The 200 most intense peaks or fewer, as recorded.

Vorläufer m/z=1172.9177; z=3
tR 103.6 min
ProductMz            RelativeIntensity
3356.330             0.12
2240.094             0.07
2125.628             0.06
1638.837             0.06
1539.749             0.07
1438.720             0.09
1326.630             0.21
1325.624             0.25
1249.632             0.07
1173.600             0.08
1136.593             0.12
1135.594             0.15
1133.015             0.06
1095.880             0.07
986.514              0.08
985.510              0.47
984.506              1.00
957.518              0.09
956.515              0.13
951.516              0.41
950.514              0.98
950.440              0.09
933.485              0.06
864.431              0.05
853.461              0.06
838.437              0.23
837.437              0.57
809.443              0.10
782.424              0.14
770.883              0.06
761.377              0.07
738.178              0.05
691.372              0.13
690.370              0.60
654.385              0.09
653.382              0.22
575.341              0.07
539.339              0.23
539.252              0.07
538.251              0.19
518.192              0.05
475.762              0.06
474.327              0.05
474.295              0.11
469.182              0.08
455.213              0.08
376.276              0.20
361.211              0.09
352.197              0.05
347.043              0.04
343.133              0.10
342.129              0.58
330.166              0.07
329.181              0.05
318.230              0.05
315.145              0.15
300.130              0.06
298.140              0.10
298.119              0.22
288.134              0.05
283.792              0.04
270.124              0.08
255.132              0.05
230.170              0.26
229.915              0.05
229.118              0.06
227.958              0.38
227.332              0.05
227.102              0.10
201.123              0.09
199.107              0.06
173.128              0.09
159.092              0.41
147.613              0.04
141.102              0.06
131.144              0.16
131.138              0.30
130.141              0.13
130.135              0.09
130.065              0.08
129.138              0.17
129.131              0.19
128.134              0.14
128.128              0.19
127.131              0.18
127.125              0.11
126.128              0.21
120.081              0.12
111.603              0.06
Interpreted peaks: 984.506 (b6), 950.514 (y6), 690.370 (b4), 342.129 (int(PED)), 837.437 (b5), 985.510 (b6 M+1), 159.092 (imm. W), 951.516 (y6 M+1), 131.138 (tag reporter), 230.170 (tag ion), 1325.624 (b9), 539.339 (y2), 838.437 (b5 M+1), 653.382 (y3), 126.128 (tag reporter), 1326.630 (b9 M+1), 376.276 (y1), 129.131 (tag reporter), 128.128 (tag reporter), 127.131 (tag reporter), 129.138 (tag reporter), 131.144 (tag reporter), 1135.594 (y8), 315.145 (int(WQ)), 128.134 (tag reporter), 782.424 (y4), 691.372 (b4 M+1), 956.515 (a6), 130.141 (tag reporter), 120.081 (imm. F), 1136.593 (y8 M+1), 127.125 (tag reporter), 474.295 (b2), 809.443 (a5), 343.133 (int(PED) M+1), 227.102 (int(PE)), 298.140 (int(PAE)), 173.128 (int(TV-CO)), 361.211 (b1), 654.385 (y3 M+1), 130.135 (tag reporter), 957.518 (a6 M+1), 201.123 (int(TV)), 1438.720 (b10), 986.514 (b6 M+2), 455.213 (int(PEDI)), 1249.632 (y9), 575.341 (b3), 1539.749 (b11), 330.166 (int(ITD)), 475.762 (y6^2), 300.130 (int(NGQ)), 229.118 (int(DI)), 933.485 (y6-NH3), 199.107 (int(PE-CO)), 853.461 (y5), 1638.837 (b12)
ID: (tmt)-MITDFFPEDITVEWQWNGQPAENYK(tmt), probability 90%
Explained intensity: 82% | Bonds covered: 18 of 24 | Precursor neutral mass: 3515.731 Da | Specificity: one end was not made by the enzyme | Order not fixed by the main ion series: P7-D9, E13-W16, G18-Q19

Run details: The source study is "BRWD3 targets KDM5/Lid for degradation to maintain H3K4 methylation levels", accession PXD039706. This sample is of Drosophila melanogaster origin. Sample details: material: embryos; time: 18-24 h after egg laying; extract: anti-HA immunoprecipitation; mixed conditions: BRWD3-HA IP and Oregon-R control IP, 3 replicates each. Protease: trypsin. Measured on Orbitrap Fusion (HCD).